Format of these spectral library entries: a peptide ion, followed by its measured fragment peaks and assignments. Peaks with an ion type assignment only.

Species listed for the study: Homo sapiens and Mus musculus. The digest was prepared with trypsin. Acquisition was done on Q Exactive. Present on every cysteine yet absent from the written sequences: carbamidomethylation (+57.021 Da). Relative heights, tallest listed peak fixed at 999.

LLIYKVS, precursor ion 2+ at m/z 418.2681
60.045	11	imm. S
72.081	30	imm. V
84.081	40	imm. K-NH3
86.097	999	imm. L/I
106.050	22	y(1)
136.075	32	imm. Y
199.180	535	a(2)
227.174	188	b(2)
249.158	45	int. IY-CO
277.153	39	int. IY
292.164	155	int. YK
333.211	114	y(3)
390.236	11	int. LIY
391.232	45	int. YKV
405.247	61	int. IYK
496.274	89	y(4)
504.316	141	int. IYKV
609.358	66	y(5)
722.438	11	y(6)
Reliability: probable
Runners-up: LIYLVSK (unlikely)

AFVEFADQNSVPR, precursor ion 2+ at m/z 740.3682
102.055	65	imm. E
120.081	707	imm. F
175.118	170	y(1)
191.117	566	a(2)
201.123	81	int. VE-CO
202.081	174	int. NS
219.112	999	b(2)
229.118	224	int. VE
272.171	815	y(2)
318.180	286	b(3)
348.155	80	int. EFA
371.240	93	y(3)
376.187	141	int. FVE
399.197	91	y(7)-H2O^2
447.221	151	b(4)
458.269	103	y(4)
572.309	146	y(5)
700.372	268	y(6)
815.399	450	y(7)
886.437	674	y(8)
1033.504	757	y(9)
1144.538	123	y(10)-H2O
1162.548	566	y(10)
1261.616	220	y(11)
Reliability: confident

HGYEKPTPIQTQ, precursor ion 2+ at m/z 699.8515
101.071	214	imm. Q
110.071	999	imm. H
130.050	147	y(1)-NH3
136.076	122	imm. Y
147.076	438	y(1)
195.087	424	b(2)
230.114	151	y(2)-H2O
248.124	713	y(2)
339.202	134	int. PIQ
358.166	142	y(3)-H2O
376.184	156	y(3)
487.193	244	b(4)
567.790	143	b(10)-NH3^2
586.324	258	y(5)
598.266	158	b(5)-NH3
615.288	222	b(5)
617.819	175	b(11)-H2O^2
618.312	204	b(11)-NH3^2
626.818	173	b(11)^2
784.412	178	y(7)
795.372	220	b(7)-H2O
813.385	215	b(7)
1023.523	238	b(9)
1151.578	302	b(10)
1261.628	328	y(11)
Reliability: confident